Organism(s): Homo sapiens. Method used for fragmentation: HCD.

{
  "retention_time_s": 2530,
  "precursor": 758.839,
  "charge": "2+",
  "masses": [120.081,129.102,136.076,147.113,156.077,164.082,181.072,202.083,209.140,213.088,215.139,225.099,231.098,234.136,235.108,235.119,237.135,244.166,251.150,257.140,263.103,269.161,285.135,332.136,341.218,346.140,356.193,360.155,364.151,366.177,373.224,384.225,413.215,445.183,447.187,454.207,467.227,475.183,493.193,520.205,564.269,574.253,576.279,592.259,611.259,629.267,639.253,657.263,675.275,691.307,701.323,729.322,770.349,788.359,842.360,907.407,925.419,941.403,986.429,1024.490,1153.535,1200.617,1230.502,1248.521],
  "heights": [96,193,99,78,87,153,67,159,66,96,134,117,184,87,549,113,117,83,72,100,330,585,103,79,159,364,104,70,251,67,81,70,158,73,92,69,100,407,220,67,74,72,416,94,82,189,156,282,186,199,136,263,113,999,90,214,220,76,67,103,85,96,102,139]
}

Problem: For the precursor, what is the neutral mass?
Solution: 1515.663 Da. Working: subtract the proton mass 1.00728 from the m/z, then multiply by 2.

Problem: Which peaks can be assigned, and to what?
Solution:
269.161: y2 +HI
356.193: y3 +S
413.215: y4 +G
576.279: y5 +Y
691.307: y6 +D
788.359: y7 +P
925.419: y8 +H
1024.490: y9 +V
1153.535: y10 +E
701.323: y12^2+ +FT
263.103: b2 +N(deam)F
364.151: b3 +T
493.193: b4 +E
592.259: b5 +V
729.322: b6 +H
941.403: b8 +PD
1248.521: b11 +YGS
251.150: y2-H2O
770.349: y7-H2O
907.407: y8-H2O
454.207: y8-H2O^2+
346.140: b3-H2O
475.183: b4-H2O
574.253: b5-H2O
1230.502: b11-H2O
235.108: a2
564.269: a5
209.140: internal VH-CO
213.088: internal PD
225.099: internal SH
231.098: internal TE
235.119: internal HP
237.135: internal VH
366.177: internal EVH
445.183: internal YGSH
467.227: internal TEVH
520.205: internal PDYGS
657.263: internal PDYGSH
120.081: immonium F
136.076: immonium Y

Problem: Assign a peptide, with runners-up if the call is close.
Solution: {"N(deam)FTEVHPDYGSHI": "99%"}

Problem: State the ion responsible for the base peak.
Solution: At m/z 788.359 the ion is y7, which denotes the last 7 residues (PDYGSHI), charge 1+.

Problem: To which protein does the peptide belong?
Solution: Catalase (CAT, P04040), residues 481 to 493.

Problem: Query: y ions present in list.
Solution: y2, y3, y4, y5, y6, y7, y8, y9, y10 and y12.

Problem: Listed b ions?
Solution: b2, b3, b4, b5, b6, b8 and b11.